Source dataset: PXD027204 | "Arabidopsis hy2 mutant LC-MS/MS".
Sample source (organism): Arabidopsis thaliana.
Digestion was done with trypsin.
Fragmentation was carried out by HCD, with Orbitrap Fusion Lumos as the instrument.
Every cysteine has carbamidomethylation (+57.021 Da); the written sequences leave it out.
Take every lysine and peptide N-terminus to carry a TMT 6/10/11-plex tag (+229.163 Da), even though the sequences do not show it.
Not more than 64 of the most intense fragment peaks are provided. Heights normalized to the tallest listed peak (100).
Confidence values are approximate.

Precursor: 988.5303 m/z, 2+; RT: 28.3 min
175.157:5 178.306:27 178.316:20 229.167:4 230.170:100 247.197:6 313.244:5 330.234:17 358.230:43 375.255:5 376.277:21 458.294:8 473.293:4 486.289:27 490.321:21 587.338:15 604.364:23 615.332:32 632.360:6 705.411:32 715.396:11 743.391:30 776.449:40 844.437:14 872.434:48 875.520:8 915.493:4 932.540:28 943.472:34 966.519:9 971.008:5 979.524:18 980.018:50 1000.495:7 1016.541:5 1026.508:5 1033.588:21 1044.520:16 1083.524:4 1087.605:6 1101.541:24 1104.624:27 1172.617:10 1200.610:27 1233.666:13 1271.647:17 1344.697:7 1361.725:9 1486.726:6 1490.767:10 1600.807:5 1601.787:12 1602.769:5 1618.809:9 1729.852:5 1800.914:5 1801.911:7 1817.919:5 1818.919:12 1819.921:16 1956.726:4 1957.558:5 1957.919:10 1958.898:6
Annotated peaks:
376.277  y1
490.321  y2
604.364  y3
705.411  y4
776.449  y5
875.520  y6
932.540  y7
1033.588  y8
1104.624  y9
1233.666  y10
1361.725  y11
1490.767  y12
358.230  b1
486.289  b2
615.332  b3
743.391  b4
872.434  b5
943.472  b6
1044.520  b7
1101.541  b8
1200.610  b9
1271.647  b10
1486.726  b12
473.293  y2-NH3
1087.605  y9-NH3
1344.697  y11-NH3
1026.508  b7-H2O
1083.524  b8-H2O
330.234  a1
458.294  a2
587.338  a3
715.396  a4
844.437  a5
1172.617  a9
979.524  parent-H2O 2+
980.018  parent-NH3 2+
230.170  tag ion
Peptide call: QQEQEATGVATNNK (prob. 0.99)
PTMs: only the fixed ones | Chemical formula: C76[13C]8H140N22[15N]2O30 | Monoisotopic mass: 1975.0376 Da | Matched intensity: 79% | Bond coverage: 13 of 13 | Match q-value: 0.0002